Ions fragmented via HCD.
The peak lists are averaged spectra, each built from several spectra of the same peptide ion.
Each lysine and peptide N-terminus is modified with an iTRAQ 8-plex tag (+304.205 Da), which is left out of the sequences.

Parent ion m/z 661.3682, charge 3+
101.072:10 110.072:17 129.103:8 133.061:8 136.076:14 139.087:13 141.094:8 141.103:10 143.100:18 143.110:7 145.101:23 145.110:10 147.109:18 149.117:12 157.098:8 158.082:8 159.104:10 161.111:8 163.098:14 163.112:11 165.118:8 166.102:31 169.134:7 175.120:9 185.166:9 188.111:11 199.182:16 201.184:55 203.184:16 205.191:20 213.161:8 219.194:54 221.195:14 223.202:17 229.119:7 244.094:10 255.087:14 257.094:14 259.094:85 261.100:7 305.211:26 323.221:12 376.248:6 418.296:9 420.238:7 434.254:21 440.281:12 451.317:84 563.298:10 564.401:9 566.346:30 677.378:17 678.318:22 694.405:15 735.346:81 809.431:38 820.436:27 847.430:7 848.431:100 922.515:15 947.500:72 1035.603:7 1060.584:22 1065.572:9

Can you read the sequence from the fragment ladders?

The neutral mass of the precursor (m/z 661.3682, 3+) is 1981.083 Da.

From a start of water plus a proton (19.018), the y ions read from the C-terminal end:
y1 451.317: +432.299 = K(+304.21)
y2 566.346: +115.029 = D
y3 694.405: +128.059 = Q
y4 809.431: +115.026 = D
y5 922.515: +113.084 = L/I
y6 1035.603: +113.088 = L/I
The whole peptide (MH+) lies 946.49 above the last y ion, matching a stretch that the mass alone does not identify

The b series goes from the N-terminus, and its starting value is a proton (1.007):
b1 434.254: +433.247 = E with the terminal +304.21
b2 563.298: +129.044 = E
b4 735.346: +172.048 = a mass that would fit D + G
b5 848.431: +113.085 = L/I
b6 947.500: +99.069 = V
b7 1060.584: +113.084 = L/I

Sequence with mass gaps: EE<172.048>LVLLDQDK. Leu and Ile weigh the same, so both are written L.

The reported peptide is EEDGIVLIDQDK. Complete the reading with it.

DG weighs 172.048, for the gap of 172.048.
Total: 1981.083 Da calculated, 1981.083 Da from the precursor.

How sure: secure, 99%
Peak annotations: imm Q (101.072) | IV-28 internal (185.166) | IV internal (213.161) | ID internal (229.119) | DQ internal (244.094) | cleaved tag (305.211) | b1 (434.254) | y1 (451.317) | b2 (563.298) | y2 (566.346) | y3-17 (677.378) | y3 (694.405) | b4 (735.346) | y4 (809.431) | a5 (820.436) | b5 (848.431) | y5 (922.515) | b6 (947.500) | y6 (1035.603) | b7 (1060.584)